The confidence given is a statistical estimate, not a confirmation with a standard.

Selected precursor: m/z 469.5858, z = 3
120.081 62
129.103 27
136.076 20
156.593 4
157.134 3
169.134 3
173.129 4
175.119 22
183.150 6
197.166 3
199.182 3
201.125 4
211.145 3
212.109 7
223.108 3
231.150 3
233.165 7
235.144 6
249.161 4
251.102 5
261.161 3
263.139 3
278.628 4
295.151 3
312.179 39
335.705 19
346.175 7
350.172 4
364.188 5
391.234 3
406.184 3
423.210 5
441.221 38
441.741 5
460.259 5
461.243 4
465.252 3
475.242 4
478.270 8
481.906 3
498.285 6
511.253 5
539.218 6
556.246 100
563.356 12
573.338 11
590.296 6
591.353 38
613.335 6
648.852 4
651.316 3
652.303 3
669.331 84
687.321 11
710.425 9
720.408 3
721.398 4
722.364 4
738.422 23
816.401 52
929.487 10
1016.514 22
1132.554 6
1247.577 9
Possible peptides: {"KVYSLFLDEHR": 0.99}
Mods: none; Formula: C65H99N17O18; Precursor mass error: +0.1 ppm; Explained intensity: 84%; Backbone bonds with an ion: 9 of 10; Neutral mass: 1405.736 Da; Order not shown by the fragments: K1-V2
Explained peaks: 120.081 (immonium F), 136.076 (immonium Y), 156.593 (y2²⁺), 173.129 (int. SL-CO), 175.119 (y1), 201.125 (int. SL), 211.145 (b2-NH3), 212.109 (y3-H2O²⁺), 223.108 (int. YS-CO), 233.165 (int. LF-CO), 235.144 (int. VY-CO), 251.102 (int. YS), 261.161 (int. LF), 263.139 (int. VY), 278.628 (y4²⁺), 295.151 (y2-NH3), 312.179 (y2), 346.175 (int. YSL-H2O), 350.172 (int. VYS), 364.188 (int. YSL), 391.234 (b3), 423.210 (y3-H2O), 441.221 (y3), 460.259 (b4-H2O), 461.243 (b4-NH3), 465.252 (y7²⁺), 478.270 (b4), 511.253 (int. YSLF), 539.218 (y4-NH3), 556.246 (y4), 563.356 (a5), 573.338 (b5-H2O), 590.296 (y9²⁺), 591.353 (b5), 651.316 (y5-H2O), 652.303 (y5-NH3), 669.331 (y5), 710.425 (a6), 720.408 (b6-H2O), 721.398 (b6-NH3), 738.422 (b6), 816.401 (y6), 929.487 (y7), 1016.514 (y8)

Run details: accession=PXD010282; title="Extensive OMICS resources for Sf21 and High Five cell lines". The study covers Spodoptera frugiperda and Trichoplusia ni. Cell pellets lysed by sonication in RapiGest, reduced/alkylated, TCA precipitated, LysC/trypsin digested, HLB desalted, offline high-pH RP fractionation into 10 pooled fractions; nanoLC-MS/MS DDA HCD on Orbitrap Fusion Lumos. Conditions of this sample: strain: High Five; material: cells; extract: tryptic peptides, high pH reversed-phase prefractionated; method: MaxQuant Andromeda peak list, HCD FTMS. The digesting enzyme was trypsin. The software merged each recognised isotope cluster into one peak at charge 1.